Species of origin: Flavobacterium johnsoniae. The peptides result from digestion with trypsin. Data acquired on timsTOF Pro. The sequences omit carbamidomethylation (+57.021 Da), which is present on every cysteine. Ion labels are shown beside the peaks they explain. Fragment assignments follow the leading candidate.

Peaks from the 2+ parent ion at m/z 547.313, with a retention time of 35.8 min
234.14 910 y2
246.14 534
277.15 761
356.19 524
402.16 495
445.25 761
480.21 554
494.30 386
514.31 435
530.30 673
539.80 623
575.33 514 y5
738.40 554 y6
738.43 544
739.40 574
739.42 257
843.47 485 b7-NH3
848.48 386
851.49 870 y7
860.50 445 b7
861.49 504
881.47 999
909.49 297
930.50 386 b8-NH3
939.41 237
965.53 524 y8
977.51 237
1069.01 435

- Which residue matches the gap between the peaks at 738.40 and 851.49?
  Here the gap is 113.09, a match for leucine or isoleucine (L/I) with its residue mass of 113.08.

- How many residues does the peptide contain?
  Length: 9 residues.

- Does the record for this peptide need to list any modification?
  No, nothing to report.

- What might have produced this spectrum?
  KNLYLLDSK [99%]